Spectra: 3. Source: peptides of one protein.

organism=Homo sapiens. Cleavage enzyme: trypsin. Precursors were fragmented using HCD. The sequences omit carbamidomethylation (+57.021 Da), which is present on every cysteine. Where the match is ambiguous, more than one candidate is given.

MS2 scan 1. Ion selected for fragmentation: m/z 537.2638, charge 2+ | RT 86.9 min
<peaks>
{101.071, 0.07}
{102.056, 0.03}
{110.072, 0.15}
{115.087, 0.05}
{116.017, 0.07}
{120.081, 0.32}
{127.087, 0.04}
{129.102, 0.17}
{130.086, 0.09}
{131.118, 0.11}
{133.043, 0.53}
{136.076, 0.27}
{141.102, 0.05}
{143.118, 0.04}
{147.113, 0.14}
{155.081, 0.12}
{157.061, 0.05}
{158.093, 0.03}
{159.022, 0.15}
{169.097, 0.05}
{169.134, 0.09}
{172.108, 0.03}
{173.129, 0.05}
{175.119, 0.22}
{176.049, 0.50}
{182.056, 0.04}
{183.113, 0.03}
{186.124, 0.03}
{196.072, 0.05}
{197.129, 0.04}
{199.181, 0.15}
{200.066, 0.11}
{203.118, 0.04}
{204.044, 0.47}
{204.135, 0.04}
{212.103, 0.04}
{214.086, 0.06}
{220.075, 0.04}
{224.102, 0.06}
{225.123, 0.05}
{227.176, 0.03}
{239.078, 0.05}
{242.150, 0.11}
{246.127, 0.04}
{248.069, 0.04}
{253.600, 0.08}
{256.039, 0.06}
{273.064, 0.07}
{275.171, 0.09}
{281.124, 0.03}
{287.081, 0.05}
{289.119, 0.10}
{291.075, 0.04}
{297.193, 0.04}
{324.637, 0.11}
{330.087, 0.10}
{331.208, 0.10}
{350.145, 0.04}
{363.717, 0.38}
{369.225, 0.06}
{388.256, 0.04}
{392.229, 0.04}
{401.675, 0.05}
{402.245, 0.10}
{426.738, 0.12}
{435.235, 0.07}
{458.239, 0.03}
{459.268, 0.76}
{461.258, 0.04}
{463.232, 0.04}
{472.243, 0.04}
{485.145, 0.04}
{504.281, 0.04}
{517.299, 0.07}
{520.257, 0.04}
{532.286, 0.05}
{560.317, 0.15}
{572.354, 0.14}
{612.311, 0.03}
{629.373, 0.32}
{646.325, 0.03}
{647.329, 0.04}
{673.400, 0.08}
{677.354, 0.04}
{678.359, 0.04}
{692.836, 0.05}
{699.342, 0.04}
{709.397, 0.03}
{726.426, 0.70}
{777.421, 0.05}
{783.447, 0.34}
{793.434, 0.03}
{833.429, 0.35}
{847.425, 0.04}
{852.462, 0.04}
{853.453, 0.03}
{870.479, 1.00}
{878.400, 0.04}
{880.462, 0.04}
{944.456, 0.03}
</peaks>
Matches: {"[+43.0058]-CSGPGLGAGVR": "99%"}
Annotated peaks: 175.119 (y1), 331.208 (y3), 402.245 (y4), 459.268 (y5), 572.354 (y6), 629.373 (y7), 726.426 (y8), 363.717 (y8 2+), 783.447 (y9), 392.229 (y9 2+), 870.479 (y10), 204.044 (b1), 291.075 (b2), 158.093 (y1-NH3), 709.397 (y8-NH3), 852.462 (y10-H2O), 853.453 (y10-NH3), 426.738 (y10-H2O 2+), 273.064 (b2-H2O), 330.087 (b3-H2O), 176.049 (a1), 127.087 (int(GP-CO)), 155.081 (int(GP)), 212.103 (int(GPG)), 242.150 (int(LGA)), 133.043 (immonium C(cam))

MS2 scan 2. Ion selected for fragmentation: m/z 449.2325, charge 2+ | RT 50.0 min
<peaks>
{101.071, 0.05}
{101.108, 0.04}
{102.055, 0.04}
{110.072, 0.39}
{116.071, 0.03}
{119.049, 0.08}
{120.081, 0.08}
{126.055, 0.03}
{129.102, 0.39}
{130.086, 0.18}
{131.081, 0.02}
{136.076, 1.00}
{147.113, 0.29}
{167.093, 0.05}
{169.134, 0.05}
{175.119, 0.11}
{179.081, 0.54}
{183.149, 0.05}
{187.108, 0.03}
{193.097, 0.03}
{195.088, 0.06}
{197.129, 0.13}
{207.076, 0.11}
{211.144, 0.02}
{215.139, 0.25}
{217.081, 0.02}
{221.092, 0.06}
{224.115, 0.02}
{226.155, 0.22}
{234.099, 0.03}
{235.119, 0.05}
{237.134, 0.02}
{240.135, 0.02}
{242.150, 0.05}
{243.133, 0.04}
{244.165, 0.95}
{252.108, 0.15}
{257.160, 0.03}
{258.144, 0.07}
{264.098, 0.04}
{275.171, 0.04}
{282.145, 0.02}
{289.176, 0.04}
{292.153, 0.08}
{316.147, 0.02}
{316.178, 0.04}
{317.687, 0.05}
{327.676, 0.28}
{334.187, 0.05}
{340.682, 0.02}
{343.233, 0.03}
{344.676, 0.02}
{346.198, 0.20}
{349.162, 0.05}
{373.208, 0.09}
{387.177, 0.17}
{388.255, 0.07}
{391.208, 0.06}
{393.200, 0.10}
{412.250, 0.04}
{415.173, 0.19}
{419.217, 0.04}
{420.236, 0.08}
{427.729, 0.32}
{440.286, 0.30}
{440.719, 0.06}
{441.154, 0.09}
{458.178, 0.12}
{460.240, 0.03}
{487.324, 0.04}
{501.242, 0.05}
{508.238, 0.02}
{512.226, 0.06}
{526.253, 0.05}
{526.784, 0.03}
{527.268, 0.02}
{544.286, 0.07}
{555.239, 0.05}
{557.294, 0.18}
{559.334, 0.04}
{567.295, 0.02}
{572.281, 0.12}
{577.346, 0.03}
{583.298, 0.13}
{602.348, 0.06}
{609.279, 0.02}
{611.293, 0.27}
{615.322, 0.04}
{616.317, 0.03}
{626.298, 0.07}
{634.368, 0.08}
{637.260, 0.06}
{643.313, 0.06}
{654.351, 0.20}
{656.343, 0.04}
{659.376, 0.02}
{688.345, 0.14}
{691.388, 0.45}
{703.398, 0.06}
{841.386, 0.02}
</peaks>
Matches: {"[+43.0058]-YGGHPVPK": "99%"}
Annotated peaks: 147.113 (y1), 244.165 (y2), 343.233 (y3), 440.286 (y4), 577.346 (y5), 289.176 (y5 2+), 634.368 (y6), 317.687 (y6 2+), 691.388 (y7), 346.198 (y7 2+), 207.076 (b1), 264.098 (b2), 458.178 (b4), 129.102 (y1-H2O), 130.086 (y1-NH3), 226.155 (y2-H2O), 179.081 (a1), 440.719 (precursor-NH3 2+), 167.093 (int(GH-CO)), 169.134 (int(PV-CO)), 195.088 (int(GH)), 197.129 (int(PV)), 235.119 (int(HP)), 252.108 (int(GGH)), 334.187 (int(HPV)), 349.162 (int(GGHP)), 391.208 (int(GHPV)), 101.108 (immonium K), 110.072 (immonium H), 136.076 (immonium Y)

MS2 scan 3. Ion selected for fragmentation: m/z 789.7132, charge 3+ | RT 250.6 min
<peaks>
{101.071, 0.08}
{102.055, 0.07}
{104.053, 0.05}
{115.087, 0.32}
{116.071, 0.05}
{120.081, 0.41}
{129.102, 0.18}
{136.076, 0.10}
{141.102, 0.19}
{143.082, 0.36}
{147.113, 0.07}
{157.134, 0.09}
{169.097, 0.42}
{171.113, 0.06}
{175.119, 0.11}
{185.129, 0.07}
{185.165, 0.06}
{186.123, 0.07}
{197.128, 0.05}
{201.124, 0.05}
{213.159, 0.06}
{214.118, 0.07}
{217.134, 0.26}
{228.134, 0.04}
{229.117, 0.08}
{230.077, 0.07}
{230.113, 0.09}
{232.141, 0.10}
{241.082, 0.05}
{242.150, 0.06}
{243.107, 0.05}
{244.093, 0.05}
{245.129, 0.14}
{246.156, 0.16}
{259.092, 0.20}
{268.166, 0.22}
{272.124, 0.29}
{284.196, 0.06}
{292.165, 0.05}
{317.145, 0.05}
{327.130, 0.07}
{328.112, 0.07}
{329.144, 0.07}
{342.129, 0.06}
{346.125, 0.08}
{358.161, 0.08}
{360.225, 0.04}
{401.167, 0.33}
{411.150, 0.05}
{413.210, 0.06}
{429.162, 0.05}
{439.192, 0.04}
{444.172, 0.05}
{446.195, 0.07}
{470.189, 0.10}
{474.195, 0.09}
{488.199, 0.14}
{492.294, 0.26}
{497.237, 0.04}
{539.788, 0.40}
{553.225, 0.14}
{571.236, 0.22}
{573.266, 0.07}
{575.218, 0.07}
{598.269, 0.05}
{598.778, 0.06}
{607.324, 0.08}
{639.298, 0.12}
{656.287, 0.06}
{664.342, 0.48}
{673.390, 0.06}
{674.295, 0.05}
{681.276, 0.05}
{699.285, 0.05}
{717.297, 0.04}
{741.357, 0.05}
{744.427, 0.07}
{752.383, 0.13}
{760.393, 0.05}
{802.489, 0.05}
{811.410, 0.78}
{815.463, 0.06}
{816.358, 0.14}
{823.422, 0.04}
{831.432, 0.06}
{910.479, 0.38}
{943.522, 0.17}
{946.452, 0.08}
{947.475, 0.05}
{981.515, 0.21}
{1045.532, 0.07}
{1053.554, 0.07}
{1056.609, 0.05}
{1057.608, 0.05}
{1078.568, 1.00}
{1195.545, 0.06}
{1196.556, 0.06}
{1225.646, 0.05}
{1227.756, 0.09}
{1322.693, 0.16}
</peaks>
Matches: {"[+43.0058]-VEESTQVGGDPFPAVFGDFLGR": "99%"}
Annotated peaks: 175.119 (y1), 232.141 (y2), 492.294 (y4), 607.324 (y5), 664.342 (y6), 811.410 (y7), 910.479 (y8), 981.515 (y9), 1078.568 (y10), 539.788 (y10 2+), 1225.646 (y11), 1322.693 (y12), 143.082 (b1), 272.124 (b2), 401.167 (b3), 488.199 (b4), 470.189 (b4-H2O), 571.236 (b5-H2O), 115.087 (a1), 141.102 (int(PA-CO)), 169.097 (int(PA)), 171.113 (int(AV)), 214.118 (int(VGG)), 217.134 (int(PF-CO)), 228.134 (int(QV)), 230.077 (int(GGD)), 230.113 (int(TQ)), 241.082 (int(EE-H2O)), 245.129 (int(PF)), 259.092 (int(EE)), 268.166 (int(PAV)), 317.145 (int(STQ)), 327.130 (int(GGDP)), 328.112 (int(EES-H2O)), 329.144 (int(VGGD)), 346.125 (int(EES)), 101.071 (immonium Q), 102.055 (immonium E), 120.081 (immonium F)

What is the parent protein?
Filamin-C (FLNC, Q14315).